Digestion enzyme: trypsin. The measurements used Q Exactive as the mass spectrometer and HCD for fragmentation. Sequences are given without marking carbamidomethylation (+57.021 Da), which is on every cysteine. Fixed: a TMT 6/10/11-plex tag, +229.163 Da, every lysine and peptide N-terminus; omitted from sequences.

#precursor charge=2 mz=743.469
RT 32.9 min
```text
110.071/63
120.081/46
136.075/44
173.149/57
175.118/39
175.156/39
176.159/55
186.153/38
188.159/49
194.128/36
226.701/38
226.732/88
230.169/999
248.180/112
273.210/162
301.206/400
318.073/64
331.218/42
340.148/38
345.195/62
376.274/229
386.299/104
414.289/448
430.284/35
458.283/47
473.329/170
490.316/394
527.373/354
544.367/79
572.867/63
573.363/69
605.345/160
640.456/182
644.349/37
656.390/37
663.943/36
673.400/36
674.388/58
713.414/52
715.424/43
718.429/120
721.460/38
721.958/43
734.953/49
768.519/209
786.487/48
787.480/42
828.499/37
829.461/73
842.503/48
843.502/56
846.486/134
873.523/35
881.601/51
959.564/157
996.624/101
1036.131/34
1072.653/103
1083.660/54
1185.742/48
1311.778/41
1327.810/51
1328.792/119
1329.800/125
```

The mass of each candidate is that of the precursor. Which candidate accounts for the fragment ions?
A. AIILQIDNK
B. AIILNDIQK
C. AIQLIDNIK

Option A. Ion types: b and y; matched: 15 for A, 9 for B and 7 for C.

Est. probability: 99%
Identified fragments: whole tag (230.169), b2 (414.289), b1 (301.206), y2 (490.316), b3 (527.373), y1 (376.274), b5 (768.519), b4 (640.456), a1 (273.210), y3 (605.345), y6 (959.564), y5 (846.486), y4 (718.429), a2 (386.299), y7 (1072.653), b7 (996.624), y5-NH3 (829.461), b6 (881.601), precursor-NH3 2+ (734.953), y8 (1185.742)